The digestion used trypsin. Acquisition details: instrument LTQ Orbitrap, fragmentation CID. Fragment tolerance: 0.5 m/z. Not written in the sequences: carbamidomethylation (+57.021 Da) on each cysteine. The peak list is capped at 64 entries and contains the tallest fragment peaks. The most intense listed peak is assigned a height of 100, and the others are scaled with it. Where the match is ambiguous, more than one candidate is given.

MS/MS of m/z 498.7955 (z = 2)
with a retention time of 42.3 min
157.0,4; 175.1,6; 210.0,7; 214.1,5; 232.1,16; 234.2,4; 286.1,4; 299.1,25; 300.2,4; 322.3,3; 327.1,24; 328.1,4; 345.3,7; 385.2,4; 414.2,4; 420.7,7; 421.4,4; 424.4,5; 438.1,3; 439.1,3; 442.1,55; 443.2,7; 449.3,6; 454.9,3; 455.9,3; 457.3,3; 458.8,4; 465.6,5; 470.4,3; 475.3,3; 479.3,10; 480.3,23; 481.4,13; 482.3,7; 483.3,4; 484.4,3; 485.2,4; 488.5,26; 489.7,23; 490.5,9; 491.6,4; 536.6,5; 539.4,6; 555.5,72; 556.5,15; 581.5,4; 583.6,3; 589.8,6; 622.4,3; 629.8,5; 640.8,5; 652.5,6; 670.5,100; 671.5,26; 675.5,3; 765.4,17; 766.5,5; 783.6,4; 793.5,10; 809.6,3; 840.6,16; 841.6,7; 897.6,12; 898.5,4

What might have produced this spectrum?
GRARNPIGR (99%)

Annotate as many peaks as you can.
175.1 -> y1+ | 232.1 -> y2+ | 327.1 -> y3-H2O+ or b6++ | 345.3 -> y3+ | 442.1 -> y4+ | 443.2 -> y4+ isotope | 539.4 -> y5-NH3+ | 555.5 -> b5+ | 652.5 -> b6+ | 765.4 -> b7+ | 783.6 -> y7+

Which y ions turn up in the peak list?
y1, y2, y3, y4 and y7.

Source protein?
AMP deaminase, putative (Tb11.02.1340, Q386C9), residues 244 to 252.